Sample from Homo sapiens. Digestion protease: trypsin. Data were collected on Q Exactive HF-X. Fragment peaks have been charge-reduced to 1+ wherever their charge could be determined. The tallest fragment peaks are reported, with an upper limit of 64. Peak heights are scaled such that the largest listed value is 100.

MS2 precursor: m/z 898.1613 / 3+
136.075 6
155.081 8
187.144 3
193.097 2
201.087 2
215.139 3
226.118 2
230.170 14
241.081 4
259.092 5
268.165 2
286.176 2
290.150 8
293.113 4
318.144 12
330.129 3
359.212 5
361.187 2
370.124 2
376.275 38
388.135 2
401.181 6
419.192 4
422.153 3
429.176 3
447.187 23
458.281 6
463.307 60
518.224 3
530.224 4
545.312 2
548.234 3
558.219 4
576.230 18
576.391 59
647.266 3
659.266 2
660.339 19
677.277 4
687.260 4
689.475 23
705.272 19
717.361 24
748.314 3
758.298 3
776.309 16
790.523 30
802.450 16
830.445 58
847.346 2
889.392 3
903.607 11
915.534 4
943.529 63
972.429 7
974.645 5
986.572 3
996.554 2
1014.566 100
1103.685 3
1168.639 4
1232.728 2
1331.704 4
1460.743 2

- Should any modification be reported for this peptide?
  Yes, a TMT 6/10/11-plex tag on the N-terminus and a TMT 6/10/11-plex tag on K21.

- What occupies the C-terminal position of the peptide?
  Lysine, K.

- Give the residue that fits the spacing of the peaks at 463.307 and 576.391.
  Gap: 113.084 | Match: leucine or isoleucine (L/I) | Residue mass: 113.084

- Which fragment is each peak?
    1014.566 b8
  943.529 b7
  463.307 y2
  576.391 y3
  830.445 b6
  376.275 y1
  790.523 y5
  717.361 b5
  447.187 int(PGYE)
  689.475 y4
  660.339 b4
  705.272 int(PGYEEE)
  576.230 int(PGYEE)
  802.450 a6
  230.170 tag ion
  318.144 int(PGY)
  903.607 y6
  155.081 int(PG)
  136.075 immonium Y
  458.281 b2
  359.212 b1
  974.645 y7
  259.092 int(EE)
  1168.639 b10
  293.113 int(YE)
  915.534 a7
  1331.704 b11
  241.081 int(EE-H2O)
  215.139 int(LT)
  1103.685 y8
  330.129 int(EEA)
  422.153 int(YEE)
  986.572 a8
  187.144 int(LT-CO)
  1460.743 b12
  545.312 b3
  1232.728 y9
  268.165 int(ALT-H2O)
  388.135 int(EEE)
  370.124 int(EEE-H2O)
  226.118 int(APG)
  286.176 int(ALT)
  201.087 int(EA)
  996.554 b8-H2O

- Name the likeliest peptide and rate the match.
  [+229.1629]-EVSDGIIAPGYEEEALTILSK[+229.1629] - 99%

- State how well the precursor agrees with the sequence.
  The calculated m/z is 898.1614, so the error is -0.1 ppm.